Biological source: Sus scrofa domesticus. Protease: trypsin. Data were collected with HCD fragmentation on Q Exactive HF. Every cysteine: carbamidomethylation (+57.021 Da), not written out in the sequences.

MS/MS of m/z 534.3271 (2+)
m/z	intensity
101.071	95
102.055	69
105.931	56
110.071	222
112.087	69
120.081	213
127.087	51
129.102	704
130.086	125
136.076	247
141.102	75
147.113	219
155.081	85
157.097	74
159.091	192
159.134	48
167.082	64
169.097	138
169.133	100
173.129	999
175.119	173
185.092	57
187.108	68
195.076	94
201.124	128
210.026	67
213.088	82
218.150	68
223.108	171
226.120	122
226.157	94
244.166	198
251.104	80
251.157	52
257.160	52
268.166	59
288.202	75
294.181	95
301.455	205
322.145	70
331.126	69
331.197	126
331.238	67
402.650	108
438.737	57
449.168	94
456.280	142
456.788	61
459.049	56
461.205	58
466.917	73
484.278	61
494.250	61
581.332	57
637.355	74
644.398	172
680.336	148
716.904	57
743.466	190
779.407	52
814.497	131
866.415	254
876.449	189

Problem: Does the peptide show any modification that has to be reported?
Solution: No modification to report.

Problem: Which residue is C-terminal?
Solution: K, lysine.

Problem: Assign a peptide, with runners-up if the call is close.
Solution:
  VGPAVELALAK [99%]

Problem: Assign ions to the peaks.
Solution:
147.113,y1
218.150,y2
331.238,y3
644.398,y6
743.466,y7
814.497,y8
456.280,y9²⁺
157.097,b2
130.086,y1-NH3
201.124,y2-NH3
129.102,a2
226.157,a3
226.120,int(GPA)
268.166,int(PAV)
581.332,int(PAVELA)
102.055,imm. E

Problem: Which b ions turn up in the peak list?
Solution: b2.